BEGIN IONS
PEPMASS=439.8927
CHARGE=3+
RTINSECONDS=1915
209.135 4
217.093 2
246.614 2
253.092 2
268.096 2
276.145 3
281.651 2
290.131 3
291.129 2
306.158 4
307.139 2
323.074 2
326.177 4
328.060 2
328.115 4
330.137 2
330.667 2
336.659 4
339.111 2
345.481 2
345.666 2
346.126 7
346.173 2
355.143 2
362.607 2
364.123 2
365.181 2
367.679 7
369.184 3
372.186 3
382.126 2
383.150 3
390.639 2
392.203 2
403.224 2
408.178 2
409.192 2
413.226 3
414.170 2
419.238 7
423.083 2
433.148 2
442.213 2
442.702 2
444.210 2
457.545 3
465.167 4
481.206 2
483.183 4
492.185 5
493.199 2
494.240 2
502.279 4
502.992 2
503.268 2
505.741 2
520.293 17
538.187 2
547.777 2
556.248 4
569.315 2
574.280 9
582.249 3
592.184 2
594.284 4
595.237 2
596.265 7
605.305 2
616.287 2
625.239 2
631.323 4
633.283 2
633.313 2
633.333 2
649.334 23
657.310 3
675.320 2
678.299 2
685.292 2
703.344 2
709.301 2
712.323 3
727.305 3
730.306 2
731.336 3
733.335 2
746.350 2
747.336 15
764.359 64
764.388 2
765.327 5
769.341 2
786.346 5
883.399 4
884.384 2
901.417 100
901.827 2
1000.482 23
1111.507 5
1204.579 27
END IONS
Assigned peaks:
m/z 306.158: y2 +MR
m/z 419.238: y3 +I
m/z 520.293: y4 +T
m/z 649.334: y5 +E
m/z 764.359: y6 +D
m/z 901.417: y7 +H
m/z 1000.482: y8 +V
m/z 574.280: y9++ +F
m/z 1204.579: y10 +G
m/z 502.279: y4-H2O
m/z 503.268: y4-NH3
m/z 631.323: y5-H2O
m/z 746.350: y6-H2O
m/z 747.336: y6-NH3
m/z 883.399: y7-H2O
m/z 884.384: y7-NH3
m/z 442.213: y7-H2O++
m/z 442.702: y7-NH3++
m/z 594.284: y10-NH3++
m/z 253.092: int. HD
m/z 328.115: int. DET-H2O
m/z 346.126: int. DET
m/z 481.206: int. VHDE
m/z 483.183: int. HDET
Candidates:
  LGFVHDETIMR, almost certain
Mods: none
Molecular formula: C58H92N16O17S
Monoisotopic mass: 1316.6547 Da
Matched intensity: 64%
Backbone bonds with an ion: 9 of 10
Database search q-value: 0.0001
Protein: MarR-family HTH transcriptional regulator / N-acyltransferase (CCNA_03989, A0A0H3J4B5)
Taxon: Caulobacter vibrioides
Observed mass: 1316.656 Da
Stretches of unproven order: M10-R11

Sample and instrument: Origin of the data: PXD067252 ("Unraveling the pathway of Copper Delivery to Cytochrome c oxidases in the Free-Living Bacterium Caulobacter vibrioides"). Source organism: Caulobacter vibrioides NA1000. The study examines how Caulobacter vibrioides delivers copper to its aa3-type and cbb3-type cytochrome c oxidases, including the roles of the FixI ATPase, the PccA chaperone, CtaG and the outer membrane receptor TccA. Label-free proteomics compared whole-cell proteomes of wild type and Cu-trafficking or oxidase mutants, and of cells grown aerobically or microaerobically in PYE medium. Conditions of this sample: strain: NA1000; material: whole cells. Digestion enzyme: trypsin. Mass spectrometer used: timsTOF Pro.